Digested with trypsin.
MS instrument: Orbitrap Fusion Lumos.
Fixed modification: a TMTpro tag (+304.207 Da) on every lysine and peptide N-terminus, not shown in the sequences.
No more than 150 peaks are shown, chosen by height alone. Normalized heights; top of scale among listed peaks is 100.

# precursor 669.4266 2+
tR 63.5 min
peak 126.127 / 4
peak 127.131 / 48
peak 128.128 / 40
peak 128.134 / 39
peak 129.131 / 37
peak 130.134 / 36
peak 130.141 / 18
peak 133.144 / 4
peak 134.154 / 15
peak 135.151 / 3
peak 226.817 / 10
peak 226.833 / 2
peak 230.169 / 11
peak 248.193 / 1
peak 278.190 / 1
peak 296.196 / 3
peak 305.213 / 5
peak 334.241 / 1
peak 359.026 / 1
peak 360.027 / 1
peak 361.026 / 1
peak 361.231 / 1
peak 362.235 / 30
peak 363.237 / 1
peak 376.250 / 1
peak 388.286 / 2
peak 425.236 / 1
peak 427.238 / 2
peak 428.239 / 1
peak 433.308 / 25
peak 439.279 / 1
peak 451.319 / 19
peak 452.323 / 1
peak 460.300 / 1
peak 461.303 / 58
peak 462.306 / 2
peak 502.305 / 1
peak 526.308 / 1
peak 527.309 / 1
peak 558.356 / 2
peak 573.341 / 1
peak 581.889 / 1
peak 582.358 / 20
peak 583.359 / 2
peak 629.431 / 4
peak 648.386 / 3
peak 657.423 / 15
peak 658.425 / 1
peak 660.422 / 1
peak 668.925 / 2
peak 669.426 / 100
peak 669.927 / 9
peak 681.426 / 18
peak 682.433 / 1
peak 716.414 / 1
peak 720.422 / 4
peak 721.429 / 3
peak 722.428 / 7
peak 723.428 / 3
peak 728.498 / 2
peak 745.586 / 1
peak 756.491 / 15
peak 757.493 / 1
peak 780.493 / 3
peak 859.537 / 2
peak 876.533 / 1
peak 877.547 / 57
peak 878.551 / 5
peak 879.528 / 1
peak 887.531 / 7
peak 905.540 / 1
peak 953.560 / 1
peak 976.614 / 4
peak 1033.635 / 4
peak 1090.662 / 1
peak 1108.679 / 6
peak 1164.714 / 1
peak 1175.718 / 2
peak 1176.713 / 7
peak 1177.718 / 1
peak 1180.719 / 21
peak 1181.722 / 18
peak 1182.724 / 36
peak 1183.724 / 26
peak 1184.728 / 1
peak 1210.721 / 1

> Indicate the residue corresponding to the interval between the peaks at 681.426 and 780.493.
Observed 99.067, residue mass 99.068, matched to valine (V).

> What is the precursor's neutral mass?
Computed: 1336.839 Da. Method: (m/z − 1.00728) × 2.

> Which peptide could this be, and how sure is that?
1. GVPVVMK, confident, 99%

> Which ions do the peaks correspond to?
451.319 -> y1 | 582.358 -> y2 | 681.426 -> y3 | 780.493 -> y4 | 877.547 -> y5 | 439.279 -> y5(2+) | 976.614 -> y6 | 362.235 -> b1 | 461.303 -> b2 | 558.356 -> b3 | 657.423 -> b4 | 756.491 -> b5 | 887.531 -> b6 | 334.241 -> a1 | 433.308 -> a2 | 629.431 -> a4 | 728.498 -> a5 | 859.537 -> a6 | 660.422 -> precursor-18(2+) | 669.426 -> precursor(2+) | 296.196 -> int(VPV) | 427.238 -> int(PVVM) | 305.213 -> tag ion | 126.127 -> reporter | 127.131 -> reporter | 128.128 -> reporter | 128.134 -> reporter | 129.131 -> reporter | 130.134 -> reporter | 130.141 -> reporter | 133.144 -> reporter | 134.154 -> reporter | 135.151 -> reporter | 363.237 -> b1 13C | 428.239 -> int(PVVM) 13C | 452.323 -> y1 13C | 462.306 -> b2 13C | 583.359 -> y2 13C | 658.425 -> b4 13C | 669.927 -> precursor(2+) 13C | 682.433 -> y3 13C | 757.493 -> b5 13C | 878.551 -> y5 13C

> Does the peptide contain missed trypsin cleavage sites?
No site was missed.

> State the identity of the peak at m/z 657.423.
The ion b4 accounts for m/z 657.423: the first 4 residues (GVPV), charge 1+.